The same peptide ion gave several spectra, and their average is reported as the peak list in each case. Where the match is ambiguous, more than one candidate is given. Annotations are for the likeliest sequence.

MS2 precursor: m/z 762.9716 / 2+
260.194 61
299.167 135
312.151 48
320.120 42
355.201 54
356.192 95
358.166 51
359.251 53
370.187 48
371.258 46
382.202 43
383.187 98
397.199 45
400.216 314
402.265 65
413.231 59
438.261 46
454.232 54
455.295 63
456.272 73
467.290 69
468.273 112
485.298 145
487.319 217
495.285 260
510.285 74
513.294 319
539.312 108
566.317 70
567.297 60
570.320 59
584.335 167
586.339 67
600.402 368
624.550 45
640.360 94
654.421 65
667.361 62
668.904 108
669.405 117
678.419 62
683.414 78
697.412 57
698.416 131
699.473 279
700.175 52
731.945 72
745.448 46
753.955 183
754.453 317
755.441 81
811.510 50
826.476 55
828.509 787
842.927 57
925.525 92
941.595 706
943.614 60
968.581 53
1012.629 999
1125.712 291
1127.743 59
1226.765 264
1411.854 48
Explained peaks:
260.194 y(2)
487.319 y(4)
600.402 y(5)
699.473 y(6)
828.509 y(7)
941.595 y(8)
1012.629 y(9)
1125.712 y(10)
1226.765 y(11)
1411.854 y(13)
299.167 b(3)
400.216 b(4)
513.294 b(5)
584.335 b(6)
697.412 b(7)
925.525 b(9)
668.904 y(12)-H2O^2
669.405 y(12)-NH3^2
382.202 b(4)-H2O
383.187 b(4)-NH3
495.285 b(5)-H2O
566.317 b(6)-H2O
485.298 a(5)
753.955 precursor-H2O^2
754.453 precursor-NH3^2
413.231 internal-ALEV
Suggested sequence: LGQTLALEVLNLLK
Conf.: near certain, 99%
Modifications: none
Molecular formula: C70H125N17O20
Theoretical neutral mass: 1523.9287 Da
Backbone bonds with an ion: 10 of 13
Residues the ladder does not order: G2-Q3, N11-L12, L13-K14

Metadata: The sample material stems from Zea mays. Fragmentation mode: CID.